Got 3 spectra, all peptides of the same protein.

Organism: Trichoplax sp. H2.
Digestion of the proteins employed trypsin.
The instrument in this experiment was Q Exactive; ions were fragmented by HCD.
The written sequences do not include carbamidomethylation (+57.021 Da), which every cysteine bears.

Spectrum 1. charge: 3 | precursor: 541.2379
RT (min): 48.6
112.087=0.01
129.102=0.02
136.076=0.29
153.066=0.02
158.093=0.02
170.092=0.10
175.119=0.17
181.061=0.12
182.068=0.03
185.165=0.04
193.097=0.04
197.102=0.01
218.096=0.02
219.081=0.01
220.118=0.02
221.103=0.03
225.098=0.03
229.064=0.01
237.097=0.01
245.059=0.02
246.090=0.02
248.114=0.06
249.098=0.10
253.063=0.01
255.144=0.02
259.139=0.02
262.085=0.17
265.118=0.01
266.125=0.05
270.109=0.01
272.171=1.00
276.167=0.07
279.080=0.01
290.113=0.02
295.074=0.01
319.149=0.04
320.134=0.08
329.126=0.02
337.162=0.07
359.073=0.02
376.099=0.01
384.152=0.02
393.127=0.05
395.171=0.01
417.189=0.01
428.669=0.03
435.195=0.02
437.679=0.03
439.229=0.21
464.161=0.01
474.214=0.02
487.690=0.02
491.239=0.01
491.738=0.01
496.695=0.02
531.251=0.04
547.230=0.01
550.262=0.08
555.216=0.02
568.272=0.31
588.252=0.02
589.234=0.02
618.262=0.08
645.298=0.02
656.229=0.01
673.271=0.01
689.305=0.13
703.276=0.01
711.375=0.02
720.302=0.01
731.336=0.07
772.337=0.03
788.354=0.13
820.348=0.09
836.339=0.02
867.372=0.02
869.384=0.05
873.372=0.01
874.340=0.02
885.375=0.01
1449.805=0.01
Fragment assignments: 112.087 immonium R-NH3, 136.076 immonium Y, 158.093 y1-NH3, 175.119 y1, 220.118 y3^2+, 248.114 b2-H2O, 249.098 b2-NH3, 259.139 y2-NH3, 265.118 internal YT, 266.125 b2, 270.109 internal PGD, 276.167 y2, 319.149 b3-H2O, 320.134 b3-NH3, 337.162 b3, 384.152 internal PGDN, 417.189 b4-NH3, 437.679 b9-NH3^2+, 439.229 y3, 474.214 b5-NH3, 491.239 b5, 550.262 y4-H2O, 555.216 internal PGDNNG, 568.272 y4, 588.252 b6-H2O, 589.234 b6-NH3, 703.276 b7-NH3, 720.302 b7, 731.336 y5, 788.354 y6, 874.340 b9-NH3, 885.375 y7-NH3
Leading candidate: QHAPGDNNGYEYTR (confidence 0.99)
Probably mixed in: NM[Oxidation]MAACDPR (2+), giving 262.085 b2, 272.171 y2, 393.127 b3, 464.161 b4, 547.230 y4, 618.262 y5, 689.305 y6, 820.348 y7

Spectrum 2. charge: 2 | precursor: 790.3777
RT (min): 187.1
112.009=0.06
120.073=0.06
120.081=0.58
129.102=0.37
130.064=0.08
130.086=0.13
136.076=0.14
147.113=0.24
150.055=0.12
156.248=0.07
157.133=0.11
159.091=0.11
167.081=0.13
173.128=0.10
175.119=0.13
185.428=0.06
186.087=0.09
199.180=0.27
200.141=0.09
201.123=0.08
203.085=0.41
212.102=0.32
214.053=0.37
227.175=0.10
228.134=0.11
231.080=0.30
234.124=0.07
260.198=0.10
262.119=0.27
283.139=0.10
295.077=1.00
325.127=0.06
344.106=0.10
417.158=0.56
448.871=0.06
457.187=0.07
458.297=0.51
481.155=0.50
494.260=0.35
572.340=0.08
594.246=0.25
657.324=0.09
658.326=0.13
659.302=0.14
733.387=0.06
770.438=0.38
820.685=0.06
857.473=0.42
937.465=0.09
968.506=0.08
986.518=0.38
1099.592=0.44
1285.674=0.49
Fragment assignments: 129.102 y1-H2O, 130.086 y1-NH3, 147.113 y1, 159.091 immonium W, 212.102 internal NP, 231.080 b2-CH4SO, 260.198 y2, 295.077 b2, 417.158 b3-CH4SO, 458.297 y4, 481.155 b3, 572.340 y5, 594.246 b4, 770.438 y7, 857.473 y8, 968.506 y9-H2O, 986.518 y9, 1099.592 y10, 1285.674 y11
Leading candidate: M[Oxidation]M[Oxidation]WLESPTNPTLK (confidence 0.99)

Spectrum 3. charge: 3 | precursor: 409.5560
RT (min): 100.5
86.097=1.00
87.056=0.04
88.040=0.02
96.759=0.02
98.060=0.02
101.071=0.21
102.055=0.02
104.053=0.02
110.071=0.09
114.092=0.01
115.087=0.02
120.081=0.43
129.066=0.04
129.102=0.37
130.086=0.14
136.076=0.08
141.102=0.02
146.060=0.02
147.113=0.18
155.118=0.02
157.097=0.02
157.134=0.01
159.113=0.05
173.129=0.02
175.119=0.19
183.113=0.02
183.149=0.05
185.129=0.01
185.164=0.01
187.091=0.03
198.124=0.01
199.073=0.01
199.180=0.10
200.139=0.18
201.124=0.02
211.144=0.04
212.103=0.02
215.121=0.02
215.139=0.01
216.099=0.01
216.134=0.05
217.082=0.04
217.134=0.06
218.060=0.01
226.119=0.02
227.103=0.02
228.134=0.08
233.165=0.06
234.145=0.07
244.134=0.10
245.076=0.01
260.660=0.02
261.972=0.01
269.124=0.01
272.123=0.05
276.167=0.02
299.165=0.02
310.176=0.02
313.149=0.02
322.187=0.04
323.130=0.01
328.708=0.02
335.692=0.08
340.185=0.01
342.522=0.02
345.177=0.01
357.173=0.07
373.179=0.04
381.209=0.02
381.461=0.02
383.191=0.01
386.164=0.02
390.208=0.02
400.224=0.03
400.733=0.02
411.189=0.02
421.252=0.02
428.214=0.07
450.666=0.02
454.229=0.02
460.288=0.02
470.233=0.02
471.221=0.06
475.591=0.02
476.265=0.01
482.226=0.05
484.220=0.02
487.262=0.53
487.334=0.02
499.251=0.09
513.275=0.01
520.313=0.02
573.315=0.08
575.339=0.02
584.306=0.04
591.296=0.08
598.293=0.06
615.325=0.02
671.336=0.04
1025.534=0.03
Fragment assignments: 86.097 immonium L/I, 87.056 a1, 101.071 immonium Q, 102.055 immonium E, 157.134 internal AI-CO, 175.119 y1, 185.129 internal AI, 198.124 internal QP-CO, 200.139 a2, 212.103 internal PN, 216.099 internal NT, 226.119 internal QP, 228.134 b2, 244.134 y4^2+, 272.123 internal EAA, 276.167 y2, 313.149 internal PNT, 357.173 b3, 373.179 y3-NH3, 390.208 y3, 400.224 y7^2+, 411.189 b4-NH3, 428.214 b4, 470.233 y4-NH3, 482.226 b5-NH3, 487.262 y4, 499.251 b5, 598.293 y5-NH3, 615.325 y5
Leading candidate: NIEAAIQPNTR (confidence 0.99)

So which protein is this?
cystathionine gamma-lyase (TRIADDRAFT_36312, B3S3W7, Trichoplax adhaerens).

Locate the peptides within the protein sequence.
QHAPGDNNGYEYTR (38-51), NIEAAIQPNTR (131-141), MMWLESPTNPTLK (142-154).

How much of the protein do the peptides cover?
10% of the sequence (38 out of 390 residues).